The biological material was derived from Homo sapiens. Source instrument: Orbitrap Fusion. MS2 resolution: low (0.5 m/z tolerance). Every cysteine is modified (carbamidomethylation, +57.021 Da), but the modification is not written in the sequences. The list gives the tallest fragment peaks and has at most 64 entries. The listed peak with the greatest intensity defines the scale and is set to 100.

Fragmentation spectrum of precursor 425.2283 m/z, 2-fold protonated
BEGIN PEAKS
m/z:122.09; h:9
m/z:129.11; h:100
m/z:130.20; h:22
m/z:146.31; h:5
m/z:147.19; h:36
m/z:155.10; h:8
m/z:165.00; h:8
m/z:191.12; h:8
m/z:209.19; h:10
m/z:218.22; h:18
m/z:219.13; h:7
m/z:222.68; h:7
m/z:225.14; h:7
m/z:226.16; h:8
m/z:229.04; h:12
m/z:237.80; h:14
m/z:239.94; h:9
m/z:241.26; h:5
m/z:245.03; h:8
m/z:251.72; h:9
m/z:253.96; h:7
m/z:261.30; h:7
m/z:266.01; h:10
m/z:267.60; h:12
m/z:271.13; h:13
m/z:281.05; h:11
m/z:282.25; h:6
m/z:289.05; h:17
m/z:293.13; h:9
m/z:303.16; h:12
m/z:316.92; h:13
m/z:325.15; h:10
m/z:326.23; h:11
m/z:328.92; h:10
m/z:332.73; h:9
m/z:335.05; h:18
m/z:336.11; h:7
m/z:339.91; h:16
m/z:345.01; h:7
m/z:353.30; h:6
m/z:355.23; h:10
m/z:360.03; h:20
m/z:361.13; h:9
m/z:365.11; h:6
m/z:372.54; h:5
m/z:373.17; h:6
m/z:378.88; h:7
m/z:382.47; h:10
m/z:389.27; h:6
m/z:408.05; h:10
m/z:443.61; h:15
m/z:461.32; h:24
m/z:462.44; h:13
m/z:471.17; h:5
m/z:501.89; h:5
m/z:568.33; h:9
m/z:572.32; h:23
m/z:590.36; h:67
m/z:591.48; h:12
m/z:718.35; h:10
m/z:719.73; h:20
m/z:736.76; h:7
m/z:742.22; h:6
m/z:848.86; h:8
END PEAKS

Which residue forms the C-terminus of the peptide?
Lysine (K).

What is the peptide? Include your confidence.
IM(+15.99)KANEK
Confidence in the match: 95%

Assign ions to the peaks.
y1-H2O+ 129.11
y1+ 147.19
y4+ 461.32
y5-NH3+ 572.32
y6-H2O+ 718.35
b2+ 261.30
y3-NH3+ 373.17
b3+ 389.27

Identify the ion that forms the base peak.
mz=129.11; ion=y1-H2O+; description=the last residue (K), charge 1+ after loss of water

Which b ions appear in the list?
b2 and b3.

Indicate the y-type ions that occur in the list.
y1 and y4.

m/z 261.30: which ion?
m/z: 261.30 | Ion: b2+ | Description: the first 2 residues (IM), charge 1+